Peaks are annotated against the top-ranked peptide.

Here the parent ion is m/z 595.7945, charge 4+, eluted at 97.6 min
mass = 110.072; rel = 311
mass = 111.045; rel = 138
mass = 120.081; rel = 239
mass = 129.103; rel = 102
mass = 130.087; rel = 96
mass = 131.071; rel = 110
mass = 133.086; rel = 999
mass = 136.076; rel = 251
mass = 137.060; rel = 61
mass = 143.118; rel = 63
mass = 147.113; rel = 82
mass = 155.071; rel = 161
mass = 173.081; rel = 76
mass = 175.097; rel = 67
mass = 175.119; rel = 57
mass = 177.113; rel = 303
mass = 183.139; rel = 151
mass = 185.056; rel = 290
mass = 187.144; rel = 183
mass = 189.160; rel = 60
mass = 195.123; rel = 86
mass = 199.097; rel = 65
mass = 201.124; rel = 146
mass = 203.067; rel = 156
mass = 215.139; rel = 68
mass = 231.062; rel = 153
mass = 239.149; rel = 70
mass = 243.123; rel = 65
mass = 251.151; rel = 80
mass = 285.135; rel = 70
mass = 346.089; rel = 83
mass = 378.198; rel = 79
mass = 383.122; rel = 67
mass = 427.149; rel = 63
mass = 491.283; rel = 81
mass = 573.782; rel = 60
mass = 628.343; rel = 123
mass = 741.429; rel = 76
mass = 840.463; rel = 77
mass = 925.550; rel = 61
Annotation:
imm H	110.072
imm F	120.081
y1-H2O	129.103
y1-NH3	130.087
imm Y	136.076
y1	147.113
a2	203.067
b2	231.062
b3	346.089
y4	378.198
y5	491.283
y6	628.343
y7	741.429
y9	925.550
Assignment: DDDLFHSYTTIM[+15.9949]ALIHLGSSK (confidence 90%)
Mods: oxidation on M12; Molecular formula: C105H162N26O35S; Intensity explained: 34%; Cleavages seen: 8 of 20; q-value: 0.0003; Protein match: F-box only protein 22 (FBXO22, Q8NEZ5); Precursor neutral mass: 2379.149 Da; Order taken from the database: L4-M12, A13-L14, G18-S20

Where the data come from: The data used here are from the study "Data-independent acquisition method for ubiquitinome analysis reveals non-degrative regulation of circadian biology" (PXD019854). This sample is of Homo sapiens origin. Sample details: strain: U2OS; material: cells; treatment: MG132 (proteasome inhibitor); dose: 10 µM; time: 4 h; medium: DMEM with 10% fetal bovine serum; extract: diGly (K-ε-GG) antibody enrichment; fraction: pool P2. Protease for the digest: trypsin. Acquisition: HCD on Q Exactive.